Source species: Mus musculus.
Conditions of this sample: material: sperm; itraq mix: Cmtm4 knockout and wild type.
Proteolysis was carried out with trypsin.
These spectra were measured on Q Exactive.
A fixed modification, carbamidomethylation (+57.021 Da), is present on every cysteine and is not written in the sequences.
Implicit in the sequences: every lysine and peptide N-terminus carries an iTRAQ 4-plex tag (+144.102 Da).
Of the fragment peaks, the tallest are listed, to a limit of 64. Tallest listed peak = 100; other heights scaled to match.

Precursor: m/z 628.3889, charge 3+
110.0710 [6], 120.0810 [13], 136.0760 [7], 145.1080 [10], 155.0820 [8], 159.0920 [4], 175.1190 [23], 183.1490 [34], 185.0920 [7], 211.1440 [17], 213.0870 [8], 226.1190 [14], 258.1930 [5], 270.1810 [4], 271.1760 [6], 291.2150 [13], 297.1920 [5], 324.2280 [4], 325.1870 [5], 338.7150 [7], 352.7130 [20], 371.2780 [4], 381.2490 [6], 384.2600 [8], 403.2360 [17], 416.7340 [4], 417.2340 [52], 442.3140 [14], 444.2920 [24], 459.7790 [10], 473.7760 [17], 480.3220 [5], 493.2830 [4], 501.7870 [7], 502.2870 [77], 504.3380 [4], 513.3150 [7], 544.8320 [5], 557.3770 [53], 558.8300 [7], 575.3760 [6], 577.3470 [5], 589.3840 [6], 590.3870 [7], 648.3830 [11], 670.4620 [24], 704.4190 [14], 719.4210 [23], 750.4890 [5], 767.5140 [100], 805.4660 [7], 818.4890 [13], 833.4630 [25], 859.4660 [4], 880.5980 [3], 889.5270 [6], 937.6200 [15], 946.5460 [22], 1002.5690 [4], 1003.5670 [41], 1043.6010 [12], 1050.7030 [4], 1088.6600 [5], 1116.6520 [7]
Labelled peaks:
175.1190 y1 +R
444.2920 y4 +GVL
557.3770 y5 +L
670.4620 y6 +I
767.5140 y7 +P
384.2600 y7++
880.5980 y8 +L
937.6200 y9 +G
1050.7030 y10 +L
504.3380 b2 +SK
575.3760 b3 +A
704.4190 b4 +E
352.7130 b4++
833.4630 b5 +E
417.2340 b5++
946.5460 b6 +L
473.7760 b6++
1003.5670 b7 +G
502.2870 b7++
1116.6520 b8 +L
558.8300 b8++
271.1760 y2-NH3
750.4890 y7-NH3
493.2830 b7-H2O++
805.4660 a5
1088.6600 a8
183.1490 internal LP-CO
211.1440 internal LP
270.1810 internal LGV
324.2280 internal LPI
381.2490 internal LGLP
480.3220 internal PILGV
145.1080 cleaved tag
Peptide call: SKAEELGLPILGVLR
Probability correct: 99%
PTMs: only the fixed ones
Formula: C80[13C]6H151N21[15N]2O23
Monoisotopic mass: 1882.1495 Da
Mass error: -2.5 ppm
Share of listed intensity explained: 72%
Backbone bonds with an ion: 11 of 14
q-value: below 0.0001
Precursor neutral mass: 1882.145 Da
Order not fixed by the main ion series: S1-K2, G12-L14